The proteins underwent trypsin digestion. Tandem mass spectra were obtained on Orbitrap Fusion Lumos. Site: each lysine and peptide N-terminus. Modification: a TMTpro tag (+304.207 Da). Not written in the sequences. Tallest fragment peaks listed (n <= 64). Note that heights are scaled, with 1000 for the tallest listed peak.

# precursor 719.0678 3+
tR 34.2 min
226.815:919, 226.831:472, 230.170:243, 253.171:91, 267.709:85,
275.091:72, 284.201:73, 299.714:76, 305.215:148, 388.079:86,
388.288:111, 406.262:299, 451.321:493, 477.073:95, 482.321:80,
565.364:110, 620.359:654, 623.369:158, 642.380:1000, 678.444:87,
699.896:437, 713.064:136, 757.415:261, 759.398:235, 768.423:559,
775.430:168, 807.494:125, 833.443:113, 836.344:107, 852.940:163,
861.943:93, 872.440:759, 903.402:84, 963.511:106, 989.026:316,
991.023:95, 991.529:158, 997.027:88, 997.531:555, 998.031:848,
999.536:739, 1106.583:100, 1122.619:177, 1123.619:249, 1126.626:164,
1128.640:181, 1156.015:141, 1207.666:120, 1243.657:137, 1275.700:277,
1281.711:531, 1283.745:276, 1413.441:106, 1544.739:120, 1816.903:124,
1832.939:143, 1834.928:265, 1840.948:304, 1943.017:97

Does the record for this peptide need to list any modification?
Yes. Present: deamidation on N5.

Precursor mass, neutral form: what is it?
2154.182 Da, from (m/z − 1.00728) × 3.

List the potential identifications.
#1 TVDHN[+0.9840]GGNKGDK, near certain

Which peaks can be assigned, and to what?
451.32 -> y_1, 623.37 -> y_3, 1283.75 -> y_7, 642.38 -> y_7^2+, 699.90 -> y_8^2+, 768.42 -> y_9^2+, 406.26 -> b_1, 620.36 -> b_3, 757.42 -> b_4, 872.44 -> b_5, 852.94 -> b_11^2+, 713.06 -> p-H2O^3+, 305.22 -> whole tag

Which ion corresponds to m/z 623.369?
Ion y_3 is the peak at m/z 623.369: the last 3 residues (GDK), charge 1+.

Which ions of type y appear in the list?
y1, y3, y7, y8 and y9.

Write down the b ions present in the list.
b1, b3, b4, b5 and b11.